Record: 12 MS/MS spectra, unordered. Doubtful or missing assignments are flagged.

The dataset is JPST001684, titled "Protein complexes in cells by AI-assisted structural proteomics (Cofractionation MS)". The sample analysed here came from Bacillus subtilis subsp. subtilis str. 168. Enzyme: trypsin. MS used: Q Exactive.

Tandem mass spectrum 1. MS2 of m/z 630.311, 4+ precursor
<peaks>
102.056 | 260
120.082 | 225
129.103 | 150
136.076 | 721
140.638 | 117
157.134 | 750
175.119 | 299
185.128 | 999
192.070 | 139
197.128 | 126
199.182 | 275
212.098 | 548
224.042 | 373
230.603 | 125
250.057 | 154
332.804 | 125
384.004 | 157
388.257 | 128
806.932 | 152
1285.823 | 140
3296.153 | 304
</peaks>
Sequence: none found

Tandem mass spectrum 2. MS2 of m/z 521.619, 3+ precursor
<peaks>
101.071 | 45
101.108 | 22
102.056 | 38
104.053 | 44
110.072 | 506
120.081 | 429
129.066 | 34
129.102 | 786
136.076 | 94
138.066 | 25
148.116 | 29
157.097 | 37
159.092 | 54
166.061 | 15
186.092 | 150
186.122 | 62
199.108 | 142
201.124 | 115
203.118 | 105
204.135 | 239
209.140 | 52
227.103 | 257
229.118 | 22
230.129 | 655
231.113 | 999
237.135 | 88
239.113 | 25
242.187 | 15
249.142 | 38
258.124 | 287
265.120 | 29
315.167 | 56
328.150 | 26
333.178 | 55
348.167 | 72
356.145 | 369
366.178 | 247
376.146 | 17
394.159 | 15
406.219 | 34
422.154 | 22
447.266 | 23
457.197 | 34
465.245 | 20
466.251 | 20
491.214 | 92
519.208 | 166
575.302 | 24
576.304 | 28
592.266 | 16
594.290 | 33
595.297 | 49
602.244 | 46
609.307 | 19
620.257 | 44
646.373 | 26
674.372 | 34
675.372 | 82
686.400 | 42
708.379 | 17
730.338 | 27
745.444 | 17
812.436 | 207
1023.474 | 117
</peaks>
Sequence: no confident match

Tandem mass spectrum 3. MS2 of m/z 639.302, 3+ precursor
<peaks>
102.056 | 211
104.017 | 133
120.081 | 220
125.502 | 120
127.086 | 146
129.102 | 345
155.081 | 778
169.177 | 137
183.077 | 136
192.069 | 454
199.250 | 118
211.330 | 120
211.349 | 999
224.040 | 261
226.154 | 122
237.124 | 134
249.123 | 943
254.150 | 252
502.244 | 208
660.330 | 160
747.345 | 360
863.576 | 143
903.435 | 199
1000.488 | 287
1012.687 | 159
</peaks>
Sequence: none found

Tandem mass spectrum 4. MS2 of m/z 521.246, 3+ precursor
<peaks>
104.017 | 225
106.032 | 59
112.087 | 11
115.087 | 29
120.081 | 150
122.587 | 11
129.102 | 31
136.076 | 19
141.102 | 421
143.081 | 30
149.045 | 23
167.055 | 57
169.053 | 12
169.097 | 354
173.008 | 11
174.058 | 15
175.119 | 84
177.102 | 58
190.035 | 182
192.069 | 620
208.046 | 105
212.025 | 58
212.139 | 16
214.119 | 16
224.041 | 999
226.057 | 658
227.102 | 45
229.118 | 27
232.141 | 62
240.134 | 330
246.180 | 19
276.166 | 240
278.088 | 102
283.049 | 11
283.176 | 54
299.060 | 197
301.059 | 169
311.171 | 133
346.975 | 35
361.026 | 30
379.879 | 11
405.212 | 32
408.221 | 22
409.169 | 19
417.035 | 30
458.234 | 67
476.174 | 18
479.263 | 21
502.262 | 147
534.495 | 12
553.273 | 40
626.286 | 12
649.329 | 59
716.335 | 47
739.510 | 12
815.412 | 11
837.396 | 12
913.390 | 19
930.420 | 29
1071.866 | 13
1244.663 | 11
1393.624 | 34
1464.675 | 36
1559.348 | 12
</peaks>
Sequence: no confident match

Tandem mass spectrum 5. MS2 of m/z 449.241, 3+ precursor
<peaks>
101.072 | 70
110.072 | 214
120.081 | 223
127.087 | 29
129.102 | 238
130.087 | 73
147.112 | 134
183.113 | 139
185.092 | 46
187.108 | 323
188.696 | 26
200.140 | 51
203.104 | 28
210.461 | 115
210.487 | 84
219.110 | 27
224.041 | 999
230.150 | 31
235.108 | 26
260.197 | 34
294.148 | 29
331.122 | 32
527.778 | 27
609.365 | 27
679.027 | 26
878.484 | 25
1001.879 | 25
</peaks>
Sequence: unidentified

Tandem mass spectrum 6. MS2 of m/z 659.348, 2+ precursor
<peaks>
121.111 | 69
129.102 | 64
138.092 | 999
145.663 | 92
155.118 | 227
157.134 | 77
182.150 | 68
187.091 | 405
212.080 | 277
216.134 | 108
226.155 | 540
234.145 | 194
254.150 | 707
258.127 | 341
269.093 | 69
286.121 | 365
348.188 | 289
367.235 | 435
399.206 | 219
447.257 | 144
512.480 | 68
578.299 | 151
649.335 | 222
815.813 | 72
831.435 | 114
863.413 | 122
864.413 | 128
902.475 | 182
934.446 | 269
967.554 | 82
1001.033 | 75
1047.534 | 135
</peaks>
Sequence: no confident match

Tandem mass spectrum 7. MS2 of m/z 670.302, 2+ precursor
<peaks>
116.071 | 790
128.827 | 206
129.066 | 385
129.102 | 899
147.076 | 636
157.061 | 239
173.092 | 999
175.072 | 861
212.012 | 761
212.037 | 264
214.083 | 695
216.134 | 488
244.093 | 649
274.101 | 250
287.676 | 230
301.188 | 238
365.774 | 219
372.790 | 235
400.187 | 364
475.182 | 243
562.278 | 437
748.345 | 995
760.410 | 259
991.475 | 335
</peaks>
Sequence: no confident match

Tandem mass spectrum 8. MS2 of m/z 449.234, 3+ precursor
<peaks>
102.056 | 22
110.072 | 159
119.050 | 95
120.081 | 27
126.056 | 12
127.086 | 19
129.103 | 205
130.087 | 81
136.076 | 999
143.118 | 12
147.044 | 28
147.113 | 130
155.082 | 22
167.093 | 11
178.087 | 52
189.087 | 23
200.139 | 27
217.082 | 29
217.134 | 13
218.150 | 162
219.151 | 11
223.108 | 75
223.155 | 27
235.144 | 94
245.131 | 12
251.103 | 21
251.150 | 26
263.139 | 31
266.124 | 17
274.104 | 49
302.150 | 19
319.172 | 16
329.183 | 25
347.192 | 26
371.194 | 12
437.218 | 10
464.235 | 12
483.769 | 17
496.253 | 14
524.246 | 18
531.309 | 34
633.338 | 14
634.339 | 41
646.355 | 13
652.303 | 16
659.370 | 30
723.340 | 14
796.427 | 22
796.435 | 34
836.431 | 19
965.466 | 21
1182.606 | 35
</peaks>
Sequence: YSEGLHQAIEAK (confidence 90%)
Modifications: none
Chemical formula: C59H92N16O20
Backbone bonds with an ion: 9 of 11
Peak labels: immonium Y = 136.08, y1-H2O = 129.10, y2 = 218.15, immonium H = 110.07, y1 = 147.11, y1-NH3 = 130.09, a2 = 223.11, internal SEG = 274.10, y11 = 1182.61, y7 = 796.44, y5 = 531.31, y6 = 659.37, internal SE = 217.08, y2-H2O = 200.14, internal LH-CO = 223.16, internal LH = 251.15, y3 = 347.19, y3-H2O = 329.18, internal SE-CO = 189.09, immonium E = 102.06, b2 = 251.10, y9++ = 483.77, internal HQ = 266.12, y2 13C = 219.15

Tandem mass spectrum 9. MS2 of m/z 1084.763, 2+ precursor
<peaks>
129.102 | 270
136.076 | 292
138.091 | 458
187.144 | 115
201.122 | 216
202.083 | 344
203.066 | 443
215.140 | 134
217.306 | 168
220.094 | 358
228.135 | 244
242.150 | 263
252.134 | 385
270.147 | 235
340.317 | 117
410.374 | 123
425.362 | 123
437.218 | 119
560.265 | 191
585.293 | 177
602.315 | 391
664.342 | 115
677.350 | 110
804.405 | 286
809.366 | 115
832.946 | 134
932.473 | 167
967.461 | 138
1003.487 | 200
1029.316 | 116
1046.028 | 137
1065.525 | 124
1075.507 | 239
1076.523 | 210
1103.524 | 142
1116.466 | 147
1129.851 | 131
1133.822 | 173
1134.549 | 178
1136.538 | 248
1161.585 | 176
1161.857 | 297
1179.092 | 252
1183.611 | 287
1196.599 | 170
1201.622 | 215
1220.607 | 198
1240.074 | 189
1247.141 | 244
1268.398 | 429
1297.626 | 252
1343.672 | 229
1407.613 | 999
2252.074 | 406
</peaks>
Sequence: none found

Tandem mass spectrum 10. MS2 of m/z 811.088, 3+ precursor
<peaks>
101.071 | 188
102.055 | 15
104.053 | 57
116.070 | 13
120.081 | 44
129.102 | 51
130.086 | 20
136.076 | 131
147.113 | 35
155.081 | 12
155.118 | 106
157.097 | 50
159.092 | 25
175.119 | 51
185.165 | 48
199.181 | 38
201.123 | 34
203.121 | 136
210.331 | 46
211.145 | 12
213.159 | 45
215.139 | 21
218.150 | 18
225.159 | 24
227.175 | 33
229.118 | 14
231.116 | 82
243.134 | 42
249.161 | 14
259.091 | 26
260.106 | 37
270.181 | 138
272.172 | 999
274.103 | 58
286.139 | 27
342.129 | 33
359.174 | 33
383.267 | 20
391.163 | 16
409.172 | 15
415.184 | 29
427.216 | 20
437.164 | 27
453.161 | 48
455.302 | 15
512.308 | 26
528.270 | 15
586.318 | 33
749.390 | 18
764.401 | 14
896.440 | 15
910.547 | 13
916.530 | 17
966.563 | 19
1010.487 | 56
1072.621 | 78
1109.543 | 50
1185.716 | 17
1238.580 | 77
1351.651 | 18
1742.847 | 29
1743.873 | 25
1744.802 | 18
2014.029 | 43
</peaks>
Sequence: unassigned

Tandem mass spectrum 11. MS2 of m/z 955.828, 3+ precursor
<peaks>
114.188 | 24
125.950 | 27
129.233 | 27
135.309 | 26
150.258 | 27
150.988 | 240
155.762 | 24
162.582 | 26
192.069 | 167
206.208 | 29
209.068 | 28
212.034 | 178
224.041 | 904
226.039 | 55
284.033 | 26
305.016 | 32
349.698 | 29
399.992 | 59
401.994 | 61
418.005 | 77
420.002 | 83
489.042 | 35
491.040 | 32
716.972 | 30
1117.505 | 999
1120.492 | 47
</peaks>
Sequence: unidentified

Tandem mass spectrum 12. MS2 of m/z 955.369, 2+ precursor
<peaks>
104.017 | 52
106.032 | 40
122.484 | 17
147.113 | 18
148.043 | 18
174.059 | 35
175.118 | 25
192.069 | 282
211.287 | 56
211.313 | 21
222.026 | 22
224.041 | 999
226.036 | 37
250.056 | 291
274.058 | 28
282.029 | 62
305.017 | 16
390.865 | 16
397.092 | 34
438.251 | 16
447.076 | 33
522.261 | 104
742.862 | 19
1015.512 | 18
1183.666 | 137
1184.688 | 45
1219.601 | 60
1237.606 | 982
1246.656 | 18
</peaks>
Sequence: no confident match